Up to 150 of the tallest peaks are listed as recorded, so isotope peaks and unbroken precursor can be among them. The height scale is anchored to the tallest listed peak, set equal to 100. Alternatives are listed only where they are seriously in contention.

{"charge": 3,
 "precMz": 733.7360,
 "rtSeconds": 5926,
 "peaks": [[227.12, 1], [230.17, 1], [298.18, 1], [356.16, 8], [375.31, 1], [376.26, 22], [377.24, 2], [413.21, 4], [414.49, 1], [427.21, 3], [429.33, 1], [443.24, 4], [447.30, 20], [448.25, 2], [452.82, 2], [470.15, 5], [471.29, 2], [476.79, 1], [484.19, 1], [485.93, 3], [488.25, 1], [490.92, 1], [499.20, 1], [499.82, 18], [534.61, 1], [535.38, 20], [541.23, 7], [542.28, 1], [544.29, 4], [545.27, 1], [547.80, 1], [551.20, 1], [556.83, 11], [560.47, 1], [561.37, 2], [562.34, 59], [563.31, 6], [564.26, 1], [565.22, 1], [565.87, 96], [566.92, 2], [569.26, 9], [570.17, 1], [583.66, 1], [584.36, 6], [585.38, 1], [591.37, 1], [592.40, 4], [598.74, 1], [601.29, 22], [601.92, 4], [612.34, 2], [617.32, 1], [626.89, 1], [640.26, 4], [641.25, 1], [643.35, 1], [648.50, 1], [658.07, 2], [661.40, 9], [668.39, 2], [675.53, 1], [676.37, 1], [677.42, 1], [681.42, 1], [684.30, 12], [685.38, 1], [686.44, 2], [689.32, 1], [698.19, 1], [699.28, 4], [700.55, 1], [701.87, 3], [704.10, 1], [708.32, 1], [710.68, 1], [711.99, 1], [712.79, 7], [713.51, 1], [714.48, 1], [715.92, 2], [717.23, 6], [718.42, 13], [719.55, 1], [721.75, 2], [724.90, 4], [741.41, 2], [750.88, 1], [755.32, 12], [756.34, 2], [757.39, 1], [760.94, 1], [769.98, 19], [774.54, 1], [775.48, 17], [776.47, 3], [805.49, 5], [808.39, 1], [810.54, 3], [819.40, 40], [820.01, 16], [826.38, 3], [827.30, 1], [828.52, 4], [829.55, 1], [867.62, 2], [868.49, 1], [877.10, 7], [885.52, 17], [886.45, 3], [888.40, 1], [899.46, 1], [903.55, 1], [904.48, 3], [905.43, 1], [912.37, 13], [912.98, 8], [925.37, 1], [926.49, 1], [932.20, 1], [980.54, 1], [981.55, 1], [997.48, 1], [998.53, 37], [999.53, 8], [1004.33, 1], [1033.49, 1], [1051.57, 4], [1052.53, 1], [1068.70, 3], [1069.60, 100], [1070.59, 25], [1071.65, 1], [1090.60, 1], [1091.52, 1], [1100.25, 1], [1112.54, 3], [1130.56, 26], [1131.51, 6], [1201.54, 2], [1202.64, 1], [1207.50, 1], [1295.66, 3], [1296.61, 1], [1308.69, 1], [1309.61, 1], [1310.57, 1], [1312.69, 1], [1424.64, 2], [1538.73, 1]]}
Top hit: (+229.16)-QLIDEGIAPEEGGVDAK(+229.16) - high, 99%
Modifications: a TMT 6/10/11-plex tag on the N-terminus and a TMT 6/10/11-plex tag on K17
Formula: C90[13C]8H161N21[15N]2O33
Precursor mass error: +1.2 ppm
Cleavages seen: 13 of 16
Protein's organism: Homo sapiens
Order taken from the database: Q1-I3, P9-E10
Peaks accounted for:
376.26: y1
377.24: y1 13C
447.30: y2
448.25: y2 13C
499.82: b7(2+)
535.38: b8(2+)
544.29: y3-H2O
545.27: y3-H2O 13C
556.83: y9-H2O(2+)
562.34: y3
563.31: y3 13C
565.87: y9(2+)
584.36: b3
585.38: b3 13C
592.40: y10-H2O(2+)
601.29: y10(2+)
661.40: y4
699.28: b4
712.79: b11(2+)
718.42: y5
719.55: y5 13C
769.98: b13(2+)
775.48: y6
776.47: y6 13C
819.40: b14(2+)
828.52: b5
829.55: b5 13C
877.10: b15(2+)
885.52: b6
904.48: y7
905.43: y7 13C
912.37: b16(2+)
998.53: b7
999.53: b7 13C
1051.57: b8-H2O
1052.53: b8-H2O 13C
1069.60: b8
1070.59: b8 13C
1112.54: y9-H2O
1130.56: y9
1131.51: y9 13C
1201.54: y10
1202.64: y10 13C
1295.66: b10
1296.61: b10 13C

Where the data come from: In terms of species, the sample is from Homo sapiens. Proteolysis: trypsin. Recorded with CID fragmentation (instrument: Orbitrap Fusion Lumos). The fragment scans are low resolution (about ±0.5 m/z).